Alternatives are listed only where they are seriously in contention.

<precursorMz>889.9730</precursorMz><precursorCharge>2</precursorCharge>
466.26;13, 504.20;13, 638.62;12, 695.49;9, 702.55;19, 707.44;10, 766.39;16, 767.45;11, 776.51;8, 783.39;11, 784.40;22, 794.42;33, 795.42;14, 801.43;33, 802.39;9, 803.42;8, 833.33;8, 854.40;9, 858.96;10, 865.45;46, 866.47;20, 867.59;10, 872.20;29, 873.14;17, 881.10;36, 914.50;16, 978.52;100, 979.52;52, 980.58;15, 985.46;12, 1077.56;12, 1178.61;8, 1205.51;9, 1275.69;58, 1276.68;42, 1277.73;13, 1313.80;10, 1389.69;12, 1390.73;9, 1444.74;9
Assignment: LFENPTVLASQIMSTK
Estimated confidence: confident, 99%
Mods: none | Chemical formula: C79H131N19O25S | Theoretical neutral mass: 1777.9284 Da | Precursor mass error: +1.7 ppm | Matched intensity: 78% | Neutral mass: 1777.931 Da | Stretches of unproven order: F2-E3, Q11-I12, S14-K16
Ion assignments: y4 at 466.26; b4 at 504.20; y12^2 at 638.62; y13^2 at 695.49; y6 at 707.44; b7-H2O at 783.39; b7-NH3 at 784.40; y7 at 794.42; y7 iso1 at 795.42; b7 at 801.43; b7 iso1 at 802.39; y15^2 at 833.33; y8 at 865.45; y8 iso1 at 866.47; precursor-H2O^2 at 881.10; b8 at 914.50; y9 at 978.52; y9 iso1 at 979.52; b9 at 985.46; y10 at 1077.56; y11 at 1178.61; y12 at 1275.69; y12 iso1 at 1276.68; b12 at 1313.80; y13 at 1389.69; y13 iso1 at 1390.73; b13 at 1444.74

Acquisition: The biological material was derived from Magallana gigas. Sample details: material: gill mitochondria; extract: phosphoprotein-enriched mitochondrial proteins. Peptides were produced with trypsin as the protease. Low-resolution MS/MS; allow 0.5 m/z on fragment masses.